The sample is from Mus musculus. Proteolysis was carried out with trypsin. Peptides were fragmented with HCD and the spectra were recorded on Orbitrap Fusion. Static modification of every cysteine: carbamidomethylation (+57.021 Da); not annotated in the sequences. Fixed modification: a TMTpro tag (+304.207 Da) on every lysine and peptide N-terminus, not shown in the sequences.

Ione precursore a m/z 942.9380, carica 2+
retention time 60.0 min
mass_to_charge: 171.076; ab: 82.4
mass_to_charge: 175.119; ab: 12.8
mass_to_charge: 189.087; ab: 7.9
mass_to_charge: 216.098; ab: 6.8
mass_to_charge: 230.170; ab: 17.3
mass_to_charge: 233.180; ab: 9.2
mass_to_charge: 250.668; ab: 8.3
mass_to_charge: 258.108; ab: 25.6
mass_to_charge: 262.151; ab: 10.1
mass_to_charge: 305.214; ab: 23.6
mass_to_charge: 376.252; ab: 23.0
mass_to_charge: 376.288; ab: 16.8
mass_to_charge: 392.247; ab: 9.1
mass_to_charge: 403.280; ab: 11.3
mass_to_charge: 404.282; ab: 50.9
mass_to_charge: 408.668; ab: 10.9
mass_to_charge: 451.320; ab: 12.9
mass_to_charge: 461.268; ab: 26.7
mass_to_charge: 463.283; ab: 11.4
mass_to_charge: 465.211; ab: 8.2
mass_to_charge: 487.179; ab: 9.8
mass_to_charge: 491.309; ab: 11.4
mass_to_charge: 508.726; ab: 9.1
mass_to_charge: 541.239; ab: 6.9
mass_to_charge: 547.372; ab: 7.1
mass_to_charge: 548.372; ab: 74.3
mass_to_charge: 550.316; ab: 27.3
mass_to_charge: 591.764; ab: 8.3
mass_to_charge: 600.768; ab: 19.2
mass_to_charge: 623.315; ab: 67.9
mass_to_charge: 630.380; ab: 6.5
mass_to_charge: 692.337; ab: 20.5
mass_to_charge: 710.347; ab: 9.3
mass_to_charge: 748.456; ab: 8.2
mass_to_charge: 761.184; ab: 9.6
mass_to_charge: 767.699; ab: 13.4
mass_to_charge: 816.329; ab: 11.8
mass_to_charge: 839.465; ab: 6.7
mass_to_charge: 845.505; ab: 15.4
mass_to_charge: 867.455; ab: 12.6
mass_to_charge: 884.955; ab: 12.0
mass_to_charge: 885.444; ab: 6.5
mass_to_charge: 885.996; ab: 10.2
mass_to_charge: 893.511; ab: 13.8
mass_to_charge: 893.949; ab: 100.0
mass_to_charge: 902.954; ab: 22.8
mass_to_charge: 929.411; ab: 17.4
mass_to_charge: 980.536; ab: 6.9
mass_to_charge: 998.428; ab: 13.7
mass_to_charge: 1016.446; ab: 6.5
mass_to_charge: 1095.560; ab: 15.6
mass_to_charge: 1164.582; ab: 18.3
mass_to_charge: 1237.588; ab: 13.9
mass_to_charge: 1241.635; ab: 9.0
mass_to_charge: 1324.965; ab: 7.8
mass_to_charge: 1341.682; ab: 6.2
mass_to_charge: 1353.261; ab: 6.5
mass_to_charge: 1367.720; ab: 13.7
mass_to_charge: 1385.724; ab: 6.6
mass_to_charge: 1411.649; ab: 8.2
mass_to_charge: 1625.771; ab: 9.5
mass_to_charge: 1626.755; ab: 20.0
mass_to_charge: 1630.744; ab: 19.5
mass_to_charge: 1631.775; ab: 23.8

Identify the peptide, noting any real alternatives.
#1 ASSPGYIDS[+79.9663]PTYSR - very high, 99%

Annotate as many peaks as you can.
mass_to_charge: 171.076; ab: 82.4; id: unknown
mass_to_charge: 175.119; ab: 12.8; id: y1
mass_to_charge: 189.087; ab: 7.9; id: unknown
mass_to_charge: 216.098; ab: 6.8; id: unknown
mass_to_charge: 230.170; ab: 17.3; id: unknown
mass_to_charge: 233.180; ab: 9.2; id: unknown
mass_to_charge: 250.668; ab: 8.3; id: unknown
mass_to_charge: 258.108; ab: 25.6; id: unknown
mass_to_charge: 262.151; ab: 10.1; id: y2
mass_to_charge: 305.214; ab: 23.6; id: intact tag
mass_to_charge: 376.252; ab: 23.0; id: b1
mass_to_charge: 376.288; ab: 16.8; id: unknown
mass_to_charge: 392.247; ab: 9.1; id: unknown
mass_to_charge: 403.280; ab: 11.3; id: unknown
mass_to_charge: 404.282; ab: 50.9; id: unknown
mass_to_charge: 408.668; ab: 10.9; id: unknown
mass_to_charge: 451.320; ab: 12.9; id: unknown
mass_to_charge: 461.268; ab: 26.7; id: unknown
mass_to_charge: 463.283; ab: 11.4; id: b2
mass_to_charge: 465.211; ab: 8.2; id: unknown
mass_to_charge: 487.179; ab: 9.8; id: unknown
mass_to_charge: 491.309; ab: 11.4; id: unknown
mass_to_charge: 508.726; ab: 9.1; id: unknown
mass_to_charge: 541.239; ab: 6.9; id: unknown
mass_to_charge: 547.372; ab: 7.1; id: unknown
mass_to_charge: 548.372; ab: 74.3; id: unknown
mass_to_charge: 550.316; ab: 27.3; id: b3
mass_to_charge: 591.764; ab: 8.3; id: unknown
mass_to_charge: 600.768; ab: 19.2; id: unknown
mass_to_charge: 623.315; ab: 67.9; id: y5
mass_to_charge: 630.380; ab: 6.5; id: unknown
mass_to_charge: 692.337; ab: 20.5; id: y6-H3PO4
mass_to_charge: 710.347; ab: 9.3; id: unknown
mass_to_charge: 748.456; ab: 8.2; id: unknown
mass_to_charge: 761.184; ab: 9.6; id: unknown
mass_to_charge: 767.699; ab: 13.4; id: unknown
mass_to_charge: 816.329; ab: 11.8; id: unknown
mass_to_charge: 839.465; ab: 6.7; id: unknown
mass_to_charge: 845.505; ab: 15.4; id: unknown
mass_to_charge: 867.455; ab: 12.6; id: b6
mass_to_charge: 884.955; ab: 12.0; id: unknown
mass_to_charge: 885.444; ab: 6.5; id: unknown
mass_to_charge: 885.996; ab: 10.2; id: unknown
mass_to_charge: 893.511; ab: 13.8; id: unknown
mass_to_charge: 893.949; ab: 100.0; id: precursor-H3PO4²⁺
mass_to_charge: 902.954; ab: 22.8; id: unknown
mass_to_charge: 929.411; ab: 17.4; id: unknown
mass_to_charge: 980.536; ab: 6.9; id: b7
mass_to_charge: 998.428; ab: 13.7; id: unknown
mass_to_charge: 1016.446; ab: 6.5; id: unknown
mass_to_charge: 1095.560; ab: 15.6; id: b8
mass_to_charge: 1164.582; ab: 18.3; id: b9-H3PO4
mass_to_charge: 1237.588; ab: 13.9; id: y11-H3PO4
mass_to_charge: 1241.635; ab: 9.0; id: unknown
mass_to_charge: 1324.965; ab: 7.8; id: unknown
mass_to_charge: 1341.682; ab: 6.2; id: unknown
mass_to_charge: 1353.261; ab: 6.5; id: unknown
mass_to_charge: 1367.720; ab: 13.7; id: unknown
mass_to_charge: 1385.724; ab: 6.6; id: unknown
mass_to_charge: 1411.649; ab: 8.2; id: y13-H3PO4
mass_to_charge: 1625.771; ab: 9.5; id: unknown
mass_to_charge: 1626.755; ab: 20.0; id: unknown
mass_to_charge: 1630.744; ab: 19.5; id: unknown
mass_to_charge: 1631.775; ab: 23.8; id: unknown